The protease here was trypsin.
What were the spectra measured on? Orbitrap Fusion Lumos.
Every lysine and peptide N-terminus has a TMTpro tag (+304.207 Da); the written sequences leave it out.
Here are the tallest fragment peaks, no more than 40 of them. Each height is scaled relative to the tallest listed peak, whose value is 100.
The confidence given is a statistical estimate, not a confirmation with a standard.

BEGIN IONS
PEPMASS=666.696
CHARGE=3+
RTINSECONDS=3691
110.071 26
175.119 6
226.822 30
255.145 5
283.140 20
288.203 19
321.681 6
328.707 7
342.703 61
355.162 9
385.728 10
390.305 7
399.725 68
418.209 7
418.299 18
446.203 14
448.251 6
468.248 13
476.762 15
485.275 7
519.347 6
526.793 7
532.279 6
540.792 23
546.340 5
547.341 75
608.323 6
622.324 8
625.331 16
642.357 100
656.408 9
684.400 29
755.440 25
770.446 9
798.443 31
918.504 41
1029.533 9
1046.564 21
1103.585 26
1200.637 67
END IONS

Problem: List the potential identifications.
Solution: LEHNPGQYIPQELR, near certain

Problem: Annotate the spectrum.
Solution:
m/z 110.071: imm. H
m/z 175.119: y(1)
m/z 283.140: int PGQ
m/z 288.203: y(2)
m/z 321.681: y(5)^2+
m/z 342.703: b(3)^2+
m/z 355.162: int PQE
m/z 390.305: a(1)
m/z 399.725: b(4)^2+
m/z 418.299: b(1)
m/z 446.203: int PGQY
m/z 448.251: b(5)^2+
m/z 468.248: b(6)-NH3^2+
m/z 476.762: b(6)^2+
m/z 519.347: a(2)
m/z 532.279: b(7)-NH3^2+
m/z 540.792: b(7)^2+
m/z 547.341: b(2)
m/z 622.324: b(8)^2+
m/z 625.331: y(5)-NH3
m/z 642.357: y(5)
m/z 656.408: a(3)
m/z 684.400: b(3)
m/z 755.440: y(6)
m/z 770.446: a(4)
m/z 798.443: b(4)
m/z 918.504: y(7)
m/z 1029.533: y(8)-NH3
m/z 1046.564: y(8)
m/z 1103.585: y(9)
m/z 1200.637: y(10)

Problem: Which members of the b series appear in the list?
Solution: b1, b2, b3, b4, b5, b6, b7 and b8.